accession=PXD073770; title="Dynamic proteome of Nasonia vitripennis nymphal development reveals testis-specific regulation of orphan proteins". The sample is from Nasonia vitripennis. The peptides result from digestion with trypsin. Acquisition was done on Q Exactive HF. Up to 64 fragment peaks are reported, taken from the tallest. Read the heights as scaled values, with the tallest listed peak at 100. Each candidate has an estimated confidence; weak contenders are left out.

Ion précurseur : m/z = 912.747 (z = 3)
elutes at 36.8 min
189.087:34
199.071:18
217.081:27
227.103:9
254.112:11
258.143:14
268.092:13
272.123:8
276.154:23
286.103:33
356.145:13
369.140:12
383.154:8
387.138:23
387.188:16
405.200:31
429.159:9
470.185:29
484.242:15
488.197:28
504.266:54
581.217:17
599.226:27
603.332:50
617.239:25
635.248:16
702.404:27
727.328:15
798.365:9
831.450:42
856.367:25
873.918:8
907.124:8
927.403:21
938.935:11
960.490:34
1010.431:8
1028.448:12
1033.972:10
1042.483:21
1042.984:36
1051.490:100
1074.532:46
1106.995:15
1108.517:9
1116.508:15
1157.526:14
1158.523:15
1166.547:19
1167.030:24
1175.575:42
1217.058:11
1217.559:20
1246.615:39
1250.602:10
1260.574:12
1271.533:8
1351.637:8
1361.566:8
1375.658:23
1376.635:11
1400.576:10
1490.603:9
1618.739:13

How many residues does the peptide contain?
Residues: 24.

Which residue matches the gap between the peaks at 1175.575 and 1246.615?
The distance between the peaks is 71.040, which fits the residue mass of alanine (A), 71.037.

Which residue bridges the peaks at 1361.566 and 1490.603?
Observed difference: 129.037. Matching residue: glutamate (E). Residue mass: 129.043.

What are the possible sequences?
DTSTTEPEEKNEEATNEEVVVEEK [near certain]

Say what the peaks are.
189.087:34 [a2]
199.071:18 [b2-H2O]
217.081:27 [b2]
227.103:9 [internal EP]
254.112:11 [?]
258.143:14 [y2-H2O]
268.092:13 [?]
272.123:8 [?]
276.154:23 [y2]
286.103:33 [b3-H2O]
356.145:13 [internal EPE]
369.140:12 [?]
383.154:8 [?]
387.138:23 [?]
387.188:16 [y3-H2O]
405.200:31 [y3]
429.159:9 [?]
470.185:29 [?]
484.242:15 [internal PEEK]
488.197:28 [b5-H2O]
504.266:54 [y4]
581.217:17 [?]
599.226:27 [?]
603.332:50 [y5]
617.239:25 [b6-H2O]
635.248:16 [b6]
702.404:27 [y6]
727.328:15 [internal PEEKNE]
798.365:9 [?]
831.450:42 [y7]
856.367:25 [?]
873.918:8 [y15 2+]
907.124:8 [?]
927.403:21 [?]
938.935:11 [?]
960.490:34 [y8]
1010.431:8 [?]
1028.448:12 [?]
1033.972:10 [?]
1042.483:21 [y18-H2O 2+]
1042.984:36 [y18-NH3 2+]
1051.490:100 [y18 2+]
1074.532:46 [y9]
1106.995:15 [y19-H2O 2+]
1108.517:9 [?]
1116.508:15 [?]
1157.526:14 [?]
1158.523:15 [?]
1166.547:19 [?]
1167.030:24 [?]
1175.575:42 [y10]
1217.058:11 [y21 2+]
1217.559:20 [y21 2+ isotope]
1246.615:39 [y11]
1250.602:10 [?]
1260.574:12 [y22 2+]
1271.533:8 [?]
1351.637:8 [?]
1361.566:8 [b12]
1375.658:23 [y12]
1376.635:11 [?]
1400.576:10 [?]
1490.603:9 [b13]
1618.739:13 [y14]